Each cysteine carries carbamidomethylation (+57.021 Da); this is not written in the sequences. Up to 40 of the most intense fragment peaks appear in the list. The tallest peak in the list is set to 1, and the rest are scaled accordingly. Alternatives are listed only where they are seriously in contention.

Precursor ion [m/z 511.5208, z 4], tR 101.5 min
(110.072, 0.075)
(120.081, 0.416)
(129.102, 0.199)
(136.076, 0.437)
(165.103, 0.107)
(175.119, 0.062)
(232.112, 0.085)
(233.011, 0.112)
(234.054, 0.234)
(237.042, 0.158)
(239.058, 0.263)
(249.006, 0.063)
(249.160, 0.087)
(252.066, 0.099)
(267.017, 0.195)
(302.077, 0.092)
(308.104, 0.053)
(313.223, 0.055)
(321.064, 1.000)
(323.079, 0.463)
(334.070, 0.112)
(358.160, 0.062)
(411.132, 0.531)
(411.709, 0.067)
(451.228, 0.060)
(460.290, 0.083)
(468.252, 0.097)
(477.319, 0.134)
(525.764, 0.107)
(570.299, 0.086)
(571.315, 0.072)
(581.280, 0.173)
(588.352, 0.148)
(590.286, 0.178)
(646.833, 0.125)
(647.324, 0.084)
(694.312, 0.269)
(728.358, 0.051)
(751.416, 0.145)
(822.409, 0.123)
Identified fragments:
y1 +R 175.119
y3 +FE 451.228
y5 +NE 694.312
y6 +K 822.409
y6++ 411.709
y7++ +L 468.252
y8++ +D 525.764
y9++ +E 590.286
y10++ +L 646.833
y11++ +Y 728.358
b3 +KLA 313.223
b4 +F 460.290
b5 +Q 588.352
b6 +Y 751.416
y9-H2O++ 581.280
internal LED 358.160
imm. F 120.081
imm. Y 136.076
Proposed peptides:
* KLAFQYLEDLKNEFER: high
Elemental formula: C94H143N23O28
Explained intensity: 38%
Neutral mass: 2042.054 Da

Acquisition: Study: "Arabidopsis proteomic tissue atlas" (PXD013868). Organism of origin: Arabidopsis thaliana. The sample: strain: Columbia-0; genotype: wild type. The proteins underwent trypsin digestion. Tandem mass spectra were obtained on Q Exactive HF by means of HCD fragmentation.